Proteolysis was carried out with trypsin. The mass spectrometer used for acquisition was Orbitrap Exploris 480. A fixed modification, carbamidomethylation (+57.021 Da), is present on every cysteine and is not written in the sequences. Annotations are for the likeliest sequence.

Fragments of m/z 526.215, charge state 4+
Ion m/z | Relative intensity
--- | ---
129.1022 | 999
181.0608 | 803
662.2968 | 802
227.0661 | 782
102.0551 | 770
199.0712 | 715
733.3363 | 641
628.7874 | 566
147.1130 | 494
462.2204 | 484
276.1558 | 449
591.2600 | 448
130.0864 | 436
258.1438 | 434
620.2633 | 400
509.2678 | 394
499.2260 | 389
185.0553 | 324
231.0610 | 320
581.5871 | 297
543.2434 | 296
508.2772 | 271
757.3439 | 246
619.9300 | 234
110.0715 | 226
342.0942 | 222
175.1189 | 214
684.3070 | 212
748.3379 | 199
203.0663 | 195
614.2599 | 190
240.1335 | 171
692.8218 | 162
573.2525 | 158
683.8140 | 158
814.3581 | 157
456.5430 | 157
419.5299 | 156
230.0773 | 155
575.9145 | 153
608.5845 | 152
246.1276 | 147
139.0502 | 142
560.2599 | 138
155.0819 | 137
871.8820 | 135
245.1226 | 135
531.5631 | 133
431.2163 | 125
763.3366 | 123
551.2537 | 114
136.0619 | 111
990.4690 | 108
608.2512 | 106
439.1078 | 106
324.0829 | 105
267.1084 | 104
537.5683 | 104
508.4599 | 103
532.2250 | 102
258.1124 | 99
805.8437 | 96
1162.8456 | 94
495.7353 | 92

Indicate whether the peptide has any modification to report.
None.

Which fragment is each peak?
a1: 102.0551
immonium H: 110.0715
y1-H2O: 129.1022
y1-NH3: 130.0864
y1: 147.1130
internal DD-CO: 203.0663
b2-H2O: 227.0661
internal DN: 230.0773
internal DD: 231.0610
y2-H2O: 258.1438
internal HE: 267.1084
y2: 276.1558
b3-H2O: 342.0942
y11+++: 419.5299
y8++: 431.2163
y4: 462.2204
y9++: 495.7353
y14+++: 543.2434
y10-H2O++: 551.2537
y10++: 560.2599
y5-H2O: 573.2525
y15+++: 581.5871
y5: 591.2600
y16+++: 619.9300
y16+++ 13C: 620.2633
y11++: 628.7874
y6: 662.2968
y12-H2O++: 683.8140
y12-NH3++: 684.3070
y12++: 692.8218
y7: 733.3363
y13-H2O++: 748.3379
y13++: 757.3439
y14-NH3++: 805.8437
y14++: 814.3581
y15++: 871.8820
y9: 990.4690

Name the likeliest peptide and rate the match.
EDDDNEQHEEKAAEGEEK
Estimated probability: 99%

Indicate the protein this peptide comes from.
Cytochrome b-c1 complex subunit 6, mitochondrial (QCR6, P00127), residues 26 to 43.